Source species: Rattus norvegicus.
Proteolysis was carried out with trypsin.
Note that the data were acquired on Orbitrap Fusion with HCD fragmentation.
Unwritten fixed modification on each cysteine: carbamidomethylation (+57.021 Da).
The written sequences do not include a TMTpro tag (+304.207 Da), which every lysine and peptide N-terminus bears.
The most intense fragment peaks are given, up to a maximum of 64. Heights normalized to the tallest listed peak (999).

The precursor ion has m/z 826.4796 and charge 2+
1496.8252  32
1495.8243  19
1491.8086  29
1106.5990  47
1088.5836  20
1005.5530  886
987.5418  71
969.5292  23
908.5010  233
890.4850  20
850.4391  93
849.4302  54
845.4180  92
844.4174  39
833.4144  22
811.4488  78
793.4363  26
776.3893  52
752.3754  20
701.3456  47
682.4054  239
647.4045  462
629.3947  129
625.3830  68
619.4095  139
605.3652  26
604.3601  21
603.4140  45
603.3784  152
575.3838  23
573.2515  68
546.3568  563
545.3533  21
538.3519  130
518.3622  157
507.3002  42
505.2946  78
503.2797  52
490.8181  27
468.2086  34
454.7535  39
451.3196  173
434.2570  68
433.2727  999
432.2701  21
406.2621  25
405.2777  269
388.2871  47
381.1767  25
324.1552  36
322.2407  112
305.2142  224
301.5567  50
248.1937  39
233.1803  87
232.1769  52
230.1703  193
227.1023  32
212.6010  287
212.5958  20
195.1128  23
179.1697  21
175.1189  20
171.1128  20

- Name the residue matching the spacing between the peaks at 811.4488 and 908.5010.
  They sit 97.0522 apart, and that matches proline (P) (residue mass 97.0528).

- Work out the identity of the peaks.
    451.3196 y1 +K
  538.3519 y2 +S
  625.3830 y3 +S
  682.4054 y4 +G
  811.4488 y5 +E
  908.5010 y6 +P
  454.7535 y6^2
  1005.5530 y7 +P
  503.2797 y7^2
  1106.5990 y8 +T
  433.2727 b1 +Q
  546.3568 b2 +L
  647.4045 b3 +T
  793.4363 y5-H2O
  890.4850 y6-H2O
  987.5418 y7-H2O
  1088.5836 y8-H2O
  629.3947 b3-H2O
  405.2777 a1
  518.3622 a2
  619.4095 a3
  195.1128 internal PP
  227.1023 internal PE
  324.1552 internal PPE
  381.1767 internal PPEG
  468.2086 internal PPEGS
  305.2142 whole tag

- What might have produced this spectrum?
  * QLTPPEGSSK (very high, 99%)

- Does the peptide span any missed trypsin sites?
  Zero missed sites.

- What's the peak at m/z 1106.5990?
  m/z 1106.5990 = y8; the last 8 residues (TPPEGSSK), charge 1+.